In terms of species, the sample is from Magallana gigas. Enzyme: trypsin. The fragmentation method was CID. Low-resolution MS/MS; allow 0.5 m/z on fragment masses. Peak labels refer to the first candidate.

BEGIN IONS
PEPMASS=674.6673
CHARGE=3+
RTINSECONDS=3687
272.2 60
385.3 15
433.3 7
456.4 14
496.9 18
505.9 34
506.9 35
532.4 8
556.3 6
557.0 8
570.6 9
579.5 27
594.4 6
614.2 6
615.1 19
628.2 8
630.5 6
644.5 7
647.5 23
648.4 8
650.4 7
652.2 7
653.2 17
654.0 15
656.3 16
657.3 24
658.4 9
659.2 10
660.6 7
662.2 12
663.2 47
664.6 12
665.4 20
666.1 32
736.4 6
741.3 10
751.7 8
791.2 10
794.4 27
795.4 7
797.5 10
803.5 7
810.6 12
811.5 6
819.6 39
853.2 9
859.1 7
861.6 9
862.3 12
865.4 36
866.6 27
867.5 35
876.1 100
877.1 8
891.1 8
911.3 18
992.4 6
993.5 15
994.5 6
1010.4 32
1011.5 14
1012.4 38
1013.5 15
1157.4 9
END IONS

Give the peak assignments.
272.2 (y2 +PR), 385.3 (y3 +I), 532.4 (y4 +M[Oxidation]), 794.4 (y6 +M[Oxidation]D), 865.4 (y7 +A), 433.3 (y7^2), 1012.4 (y8 +F), 506.9 (y8^2), 556.3 (y9^2 +V), 791.2 (y13^2), 891.1 (y15^2 +AE), 797.5 (b7), 911.3 (b8 +N), 456.4 (b8^2), 1010.4 (b9 +V), 505.9 (b9^2), 579.5 (b10^2 +F), 615.1 (b11^2 +A), 819.6 (b14^2 +M[Oxidation]DM[Oxidation]), 876.1 (b15^2 +I), 993.5 (b9-NH3), 496.9 (b9-H2O^2), 656.3 (a6), 795.4 (y6+i), 994.5 (b9-NH3+i), 1011.5 (b9+i), 1013.5 (y8+i)

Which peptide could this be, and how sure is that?
#1 QLAEQNLNVFAM[Oxidation]DM[Oxidation]IPR, 0.99

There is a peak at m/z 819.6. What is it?
m/z 819.6 is identified as b14^2, representing the first 14 residues (QLAEQNLNVFAMDM), charge 2+.

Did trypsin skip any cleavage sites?
There are none.

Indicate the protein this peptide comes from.
NAD(P) transhydrogenase, mitochondrial (CGI_10012611, K1QU53), residues 156 to 172.